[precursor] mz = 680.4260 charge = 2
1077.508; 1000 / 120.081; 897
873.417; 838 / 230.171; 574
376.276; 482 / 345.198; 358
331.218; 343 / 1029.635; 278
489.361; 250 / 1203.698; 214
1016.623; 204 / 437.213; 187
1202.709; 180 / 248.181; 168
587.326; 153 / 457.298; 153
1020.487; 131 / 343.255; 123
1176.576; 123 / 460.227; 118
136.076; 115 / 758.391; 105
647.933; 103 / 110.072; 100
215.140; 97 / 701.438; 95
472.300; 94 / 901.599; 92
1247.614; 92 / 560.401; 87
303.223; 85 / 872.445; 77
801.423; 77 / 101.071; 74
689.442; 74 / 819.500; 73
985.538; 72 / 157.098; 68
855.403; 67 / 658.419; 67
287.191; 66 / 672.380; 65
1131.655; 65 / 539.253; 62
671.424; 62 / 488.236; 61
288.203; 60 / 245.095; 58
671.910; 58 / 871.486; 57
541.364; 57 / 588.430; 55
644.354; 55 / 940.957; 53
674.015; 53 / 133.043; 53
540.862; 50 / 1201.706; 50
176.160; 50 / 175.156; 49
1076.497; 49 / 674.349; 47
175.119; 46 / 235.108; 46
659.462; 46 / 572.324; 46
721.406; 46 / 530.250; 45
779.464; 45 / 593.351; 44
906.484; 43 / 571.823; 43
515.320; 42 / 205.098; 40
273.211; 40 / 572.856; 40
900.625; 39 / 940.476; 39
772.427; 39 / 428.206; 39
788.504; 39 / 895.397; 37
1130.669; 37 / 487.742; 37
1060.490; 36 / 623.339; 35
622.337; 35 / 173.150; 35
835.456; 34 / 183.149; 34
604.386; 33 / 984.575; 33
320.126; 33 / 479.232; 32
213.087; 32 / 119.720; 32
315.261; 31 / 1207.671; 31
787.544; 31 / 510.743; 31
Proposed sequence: (tmt)-TPLC(cam)AVLK(tmt)
Reliability: confident, 99%
Other contenders: none
Monoisotopic mass: 1358.8361 Da
Precursor mass error: +1.0 ppm
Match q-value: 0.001
From protein: Protection of telomeres protein 1 (Pot1, A0A0G2JX31)
Protein positions: 351-358
Organism: Rattus norvegicus
Fragment assignments: 230.171 [tag ion]; 376.276 [y(1)]; 331.218 [b(1)]; 1029.635 [y(7)]; 489.361 [y(2)]; 303.223 [a(1)]; 819.500 [y(5)]; 671.424 [parent-H2O(2+)]; 671.910 [parent-NH3(2+)]; 871.486 [b(6)]; 588.430 [y(3)]; 133.043 [imm C(cam)]; 659.462 [y(4)]; 515.320 [y(7)(2+)]; 772.427 [b(5)]; 984.575 [b(7)]

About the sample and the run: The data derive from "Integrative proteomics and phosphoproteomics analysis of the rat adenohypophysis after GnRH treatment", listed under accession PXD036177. organism=Rattus norvegicus. Recorded for this sample: material: adenohypophysis; multiplexed conditions: negative control and GnRH (gonadorelin) treated. Digest: trypsin. Instrument = Q Exactive HF; fragmentation = HCD.